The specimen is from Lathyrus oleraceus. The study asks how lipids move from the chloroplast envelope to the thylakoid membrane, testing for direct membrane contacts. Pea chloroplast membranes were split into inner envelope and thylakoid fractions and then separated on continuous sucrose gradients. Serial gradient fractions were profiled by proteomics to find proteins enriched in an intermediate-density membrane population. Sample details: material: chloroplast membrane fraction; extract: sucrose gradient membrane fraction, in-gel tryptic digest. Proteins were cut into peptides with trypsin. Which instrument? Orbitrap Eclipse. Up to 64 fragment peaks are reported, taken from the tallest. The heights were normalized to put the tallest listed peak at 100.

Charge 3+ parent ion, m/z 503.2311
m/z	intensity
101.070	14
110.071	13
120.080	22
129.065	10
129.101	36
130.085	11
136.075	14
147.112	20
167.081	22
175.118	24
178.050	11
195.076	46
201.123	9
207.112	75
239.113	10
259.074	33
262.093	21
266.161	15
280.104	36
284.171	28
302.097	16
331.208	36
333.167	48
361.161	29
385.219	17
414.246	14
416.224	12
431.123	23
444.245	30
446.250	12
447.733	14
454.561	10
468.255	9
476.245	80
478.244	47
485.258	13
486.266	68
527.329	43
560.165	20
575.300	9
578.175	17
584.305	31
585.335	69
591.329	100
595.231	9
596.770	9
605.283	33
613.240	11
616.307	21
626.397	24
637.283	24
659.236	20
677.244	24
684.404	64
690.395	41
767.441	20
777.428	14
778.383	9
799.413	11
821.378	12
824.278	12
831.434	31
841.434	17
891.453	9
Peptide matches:
* EM[Oxidation]GDEVM[Oxidation]VVTTHK: confident, 99%
PTMs: oxidation on M2 and oxidation on M7
Chemical formula: C61H102N16O24S2
Precursor mass error: +1.4 ppm
Backbone bonds with an ion: 9 of 12
Source protein: Sulfoquinovosyl transferase sqd2 (KIW84_034248, A0A9D4XY39)
Position in protein: 134-146
Species: Pisum sativum
Precursor neutral mass: 1506.671 Da
Order taken from the database: E1-M2, G3-E5
Ions assigned: 110.071 = immonium H, 129.101 = y1-H2O+, 130.085 = y1-NH3+, 147.112 = y1+, 259.074 = b2-H2O+, 266.161 = y2-H2O+, 284.171 = y2+, 302.097 = GDE internal, 385.219 = y3+, 416.224 = y7++, 431.123 = b4-H2O+, 468.255 = y4-H2O+, 486.266 = y4+, 560.165 = b5-H2O+, 578.175 = b5+, 584.305 = y11-CH4SO++, 585.335 = y5+, 616.307 = y11++, 659.236 = b6-H2O+, 677.244 = b6+, 684.404 = y6+, 767.441 = y7-CH4SO+, 824.278 = b7+, 831.434 = y7+